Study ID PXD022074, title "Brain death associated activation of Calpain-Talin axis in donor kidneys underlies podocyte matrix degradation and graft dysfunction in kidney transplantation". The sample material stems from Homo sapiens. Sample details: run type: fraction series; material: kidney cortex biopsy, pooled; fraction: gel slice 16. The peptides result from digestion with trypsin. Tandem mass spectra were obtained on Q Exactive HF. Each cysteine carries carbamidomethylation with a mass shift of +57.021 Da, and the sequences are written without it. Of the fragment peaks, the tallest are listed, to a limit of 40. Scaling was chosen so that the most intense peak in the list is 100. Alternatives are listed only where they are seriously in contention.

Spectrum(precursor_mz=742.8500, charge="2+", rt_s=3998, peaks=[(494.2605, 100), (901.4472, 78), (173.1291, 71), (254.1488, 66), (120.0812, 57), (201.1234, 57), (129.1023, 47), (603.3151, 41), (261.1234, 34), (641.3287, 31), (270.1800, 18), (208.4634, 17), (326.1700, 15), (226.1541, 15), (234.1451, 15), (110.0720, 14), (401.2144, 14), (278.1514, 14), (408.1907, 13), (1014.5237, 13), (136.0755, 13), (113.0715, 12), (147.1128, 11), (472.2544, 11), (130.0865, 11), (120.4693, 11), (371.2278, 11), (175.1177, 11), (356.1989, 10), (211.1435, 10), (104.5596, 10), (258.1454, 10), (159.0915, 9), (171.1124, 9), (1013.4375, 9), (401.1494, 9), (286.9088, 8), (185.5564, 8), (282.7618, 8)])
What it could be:
- (+26.02)-INFACSYPLDMK, probable, 90%
Modified residues: an acetaldehyde adduct on the N-terminus; Theoretical neutral mass: 1483.6840 Da; Backbone bonds with an ion: 6 of 11; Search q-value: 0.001; Species: Homo sapiens; Precursor neutral mass: 1483.685 Da; Order not shown by the fragments: I1-N2, C5-Y7, P8-D10
Interpreted peaks: 254.1488 [b_2], 120.0812 [imm F], 129.1023 [y_1-H2O], 603.3151 [y_5], 261.1234 [y_2-NH3], 326.1700 [int PLD], 226.1541 [a_2], 401.2144 [b_3], 278.1514 [y_2], 136.0755 [imm Y], 147.1128 [y_1], 472.2544 [b_4], 130.0865 [y_1-NH3], 1013.4375 [y_8]